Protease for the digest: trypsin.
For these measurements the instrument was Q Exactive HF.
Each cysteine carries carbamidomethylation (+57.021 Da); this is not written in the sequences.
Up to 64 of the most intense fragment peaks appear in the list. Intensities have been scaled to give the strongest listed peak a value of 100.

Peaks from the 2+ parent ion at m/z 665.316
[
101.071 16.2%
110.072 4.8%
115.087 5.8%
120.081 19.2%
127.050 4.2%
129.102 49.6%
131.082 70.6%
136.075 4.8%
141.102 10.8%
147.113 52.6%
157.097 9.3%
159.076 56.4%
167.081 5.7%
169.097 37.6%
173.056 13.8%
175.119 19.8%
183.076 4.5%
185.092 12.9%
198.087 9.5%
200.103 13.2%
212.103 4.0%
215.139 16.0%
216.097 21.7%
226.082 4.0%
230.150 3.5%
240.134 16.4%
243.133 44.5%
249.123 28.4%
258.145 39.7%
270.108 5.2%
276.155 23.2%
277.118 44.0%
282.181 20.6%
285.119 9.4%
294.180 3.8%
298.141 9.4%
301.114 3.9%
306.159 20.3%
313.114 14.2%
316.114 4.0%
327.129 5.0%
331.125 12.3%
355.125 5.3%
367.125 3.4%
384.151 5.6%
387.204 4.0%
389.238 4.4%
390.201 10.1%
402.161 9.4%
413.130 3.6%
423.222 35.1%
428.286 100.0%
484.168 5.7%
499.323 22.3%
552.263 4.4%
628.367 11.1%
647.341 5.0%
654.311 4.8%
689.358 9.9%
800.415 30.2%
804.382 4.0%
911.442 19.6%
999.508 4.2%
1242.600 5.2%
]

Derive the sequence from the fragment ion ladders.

Precursor (2+) at m/z 665.316: neutral mass 1328.617 Da.

Beginning at water plus a proton (19.018), read the y ions from the C-terminus:
y1 147.113: +128.095 = K
y(n) 428.286: +281.173 = a gap of unknown composition
y(n) 499.323: +71.037 = A
y(n) 628.367: +129.044 = E
y(n) 800.415: +172.048 = maybe D + G; order not shown
y(n) 999.508: +199.093 = maybe A + Q; order not shown
y(n) 1242.600: +243.092 = maybe D + Q, or E + N, or G + W; order not shown
Between the last y ion and the whole peptide (MH+): 87.02 = S

b series, read from the N-terminus, starting from a proton (1.007):
b2 159.076: +158.069 = maybe A + S, or G + T; order not shown
b3 216.097: +57.021 = G
b4 331.125: +115.028 = D
b5 402.161: +71.036 = A

b 159.076 plus y 1242.600 differs from the neutral mass plus two protons by 71.04 = A
b 402.161 plus y 800.415 differs from the neutral mass plus two protons by 128.06 = Q

These steps get as far as SAGDAQ(172.048 Da)EA(281.173 Da)K, leaving the gaps open.

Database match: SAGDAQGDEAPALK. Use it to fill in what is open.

172.048 = GD (calculated 172.048)
281.173 = PAL (calculated 281.174)
Total: 1328.621 Da calculated, 1328.617 Da from the precursor.

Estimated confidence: almost certain
Annotated peaks:
m/z 147.113: y1
m/z 428.286: y4
m/z 499.323: y5
m/z 628.367: y6
m/z 800.415: y8
m/z 999.508: y10
m/z 1242.600: y13
m/z 159.076: b2
m/z 216.097: b3
m/z 331.125: b4
m/z 402.161: b5
m/z 129.102: y1-H2O
m/z 911.442: y9-NH3
m/z 198.087: b3-H2O
m/z 313.114: b4-H2O
m/z 384.151: b5-H2O
m/z 131.082: a2
m/z 141.102: internal AP-CO
m/z 169.097: internal AP
m/z 173.056: internal GD
m/z 200.103: internal AQ
m/z 240.134: internal APA
m/z 282.181: internal PAL
m/z 298.141: internal EAP
m/z 301.114: internal QGD
m/z 316.114: internal DEA
m/z 101.071: Imm-Q